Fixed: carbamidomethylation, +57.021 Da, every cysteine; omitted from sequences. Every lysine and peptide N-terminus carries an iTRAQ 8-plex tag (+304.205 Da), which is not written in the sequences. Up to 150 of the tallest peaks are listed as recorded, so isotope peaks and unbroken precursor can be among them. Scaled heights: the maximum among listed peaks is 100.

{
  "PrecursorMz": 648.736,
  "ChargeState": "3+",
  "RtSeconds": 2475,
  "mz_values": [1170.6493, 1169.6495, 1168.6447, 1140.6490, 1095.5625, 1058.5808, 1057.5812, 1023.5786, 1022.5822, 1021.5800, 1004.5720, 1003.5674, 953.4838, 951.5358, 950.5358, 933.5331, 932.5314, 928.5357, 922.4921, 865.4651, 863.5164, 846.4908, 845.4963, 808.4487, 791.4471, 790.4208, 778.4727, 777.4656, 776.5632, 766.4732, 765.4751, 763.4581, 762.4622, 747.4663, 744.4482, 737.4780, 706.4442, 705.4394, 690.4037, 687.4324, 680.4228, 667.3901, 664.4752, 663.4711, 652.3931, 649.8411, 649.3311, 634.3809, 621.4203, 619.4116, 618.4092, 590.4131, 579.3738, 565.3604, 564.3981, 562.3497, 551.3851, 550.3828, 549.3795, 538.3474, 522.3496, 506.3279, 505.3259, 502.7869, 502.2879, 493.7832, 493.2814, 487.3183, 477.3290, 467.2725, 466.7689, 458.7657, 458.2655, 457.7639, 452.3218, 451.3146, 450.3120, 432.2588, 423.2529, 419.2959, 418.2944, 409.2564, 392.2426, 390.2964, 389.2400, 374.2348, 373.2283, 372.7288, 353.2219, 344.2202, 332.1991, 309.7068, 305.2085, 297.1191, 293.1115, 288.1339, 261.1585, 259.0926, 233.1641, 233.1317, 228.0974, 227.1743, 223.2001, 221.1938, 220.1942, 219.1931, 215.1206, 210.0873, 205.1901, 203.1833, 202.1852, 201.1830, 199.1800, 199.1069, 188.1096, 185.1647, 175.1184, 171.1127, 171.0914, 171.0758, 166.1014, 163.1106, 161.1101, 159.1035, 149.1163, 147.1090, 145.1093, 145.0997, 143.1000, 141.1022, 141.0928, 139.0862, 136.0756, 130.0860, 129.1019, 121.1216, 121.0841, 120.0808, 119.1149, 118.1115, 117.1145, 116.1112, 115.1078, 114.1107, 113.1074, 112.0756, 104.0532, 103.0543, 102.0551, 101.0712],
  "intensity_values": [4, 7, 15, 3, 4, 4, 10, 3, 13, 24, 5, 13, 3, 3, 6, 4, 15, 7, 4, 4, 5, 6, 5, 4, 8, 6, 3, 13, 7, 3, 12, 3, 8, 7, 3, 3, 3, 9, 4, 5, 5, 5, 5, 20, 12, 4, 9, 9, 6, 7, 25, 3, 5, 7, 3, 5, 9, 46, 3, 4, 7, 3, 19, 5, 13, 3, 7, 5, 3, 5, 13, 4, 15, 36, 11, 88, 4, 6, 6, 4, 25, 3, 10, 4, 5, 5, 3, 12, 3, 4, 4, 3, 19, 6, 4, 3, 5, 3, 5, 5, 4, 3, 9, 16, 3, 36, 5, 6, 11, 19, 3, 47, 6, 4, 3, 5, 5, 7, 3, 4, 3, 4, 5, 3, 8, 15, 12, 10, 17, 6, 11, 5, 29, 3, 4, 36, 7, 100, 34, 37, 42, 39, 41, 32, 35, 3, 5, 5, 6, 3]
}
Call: SLLSGTSAFLLVK (almost certain, 99%)
Calculated monoisotopic mass: 1943.1917 Da
Matched intensity: 45%
Bond coverage: 12 of 12
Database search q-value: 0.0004
Observed mass: 1943.186 Da
Residues the ladder does not order: none
Ions assigned:
451.3146,y1
550.3828,y2
663.4711,y3
392.2426,b1
505.3259,b2
618.4092,b3
705.4394,b4
762.4622,b5
863.5164,b6
950.5358,b7
1021.5800,b8
1168.6447,b9
487.3183,b2-H2O
687.4324,b4-H2O
744.4482,b5-H2O
845.4963,b6-H2O
932.5314,b7-H2O
1003.5674,b8-H2O
477.3290,a2
590.4131,a3
1140.6490,a9
305.2085,intact tag
113.1074,reporter ion
114.1107,reporter ion
115.1078,reporter ion
116.1112,reporter ion
117.1145,reporter ion
118.1115,reporter ion
119.1149,reporter ion
121.1216,reporter ion
452.3218,y1 13C
506.3279,b2 13C
551.3851,y2 13C
619.4116,b3 13C
664.4752,y3 13C
706.4442,b4 13C
933.5331,b7-H2O 13C
951.5358,b7 13C
1004.5720,b8-H2O 13C
1022.5822,b8 13C
1023.5786,b8 13C2
1169.6495,b9 13C
1170.6493,b9 13C2

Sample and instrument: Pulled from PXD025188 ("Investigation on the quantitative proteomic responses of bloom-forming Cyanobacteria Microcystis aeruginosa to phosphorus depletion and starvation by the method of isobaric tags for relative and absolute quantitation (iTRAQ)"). The sample analysed here came from Microcystis aeruginosa. Experimental condition: strain: FACHB-905; material: cells; medium: BG-11 with varied phosphorus; time: 7 days; mixed conditions: phosphorus 5.4 mg/L (2 replicates), 0.054 mg/L (3 replicates), 0 mg/L (3 replicates); fraction: SCX fraction 5. For digestion, trypsin was used. The fragmentation method was HCD, and the measurements were made on Q Exactive HF.